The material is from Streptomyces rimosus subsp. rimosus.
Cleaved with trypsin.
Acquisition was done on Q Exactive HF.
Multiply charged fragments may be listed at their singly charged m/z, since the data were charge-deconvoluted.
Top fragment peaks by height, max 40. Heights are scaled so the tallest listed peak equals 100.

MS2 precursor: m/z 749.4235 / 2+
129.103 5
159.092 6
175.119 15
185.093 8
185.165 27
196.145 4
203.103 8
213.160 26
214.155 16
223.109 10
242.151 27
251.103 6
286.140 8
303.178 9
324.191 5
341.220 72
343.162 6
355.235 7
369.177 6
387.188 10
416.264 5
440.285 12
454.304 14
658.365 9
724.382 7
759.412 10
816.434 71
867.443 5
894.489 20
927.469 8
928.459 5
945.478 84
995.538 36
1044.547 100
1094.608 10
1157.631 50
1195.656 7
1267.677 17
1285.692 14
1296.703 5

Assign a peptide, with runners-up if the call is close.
{"VLQIVEGTNQIQR": "confident, 99%"}

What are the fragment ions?
y9 1044.55, y8 945.48, b3 341.22, y7 816.43, y10 1157.63, a2 185.17, int LQ 242.15, b2 213.16, y11-H2O 1267.68, int LQ-CO 214.16, y1 175.12, y11 1285.69, b4 454.30, int VEGT 387.19, y6 759.41, y2 303.18, y5 658.37, y8-H2O 927.47, int VEG 286.14, int LQI 355.24, y8-NH3 928.46, y3 416.26, b3-NH3 324.19

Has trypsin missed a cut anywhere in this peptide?
The peptide contains none.

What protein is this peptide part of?
Acyl-CoA dehydrogenase (acdA1, A0ABY3YTN0), residues 365 to 377.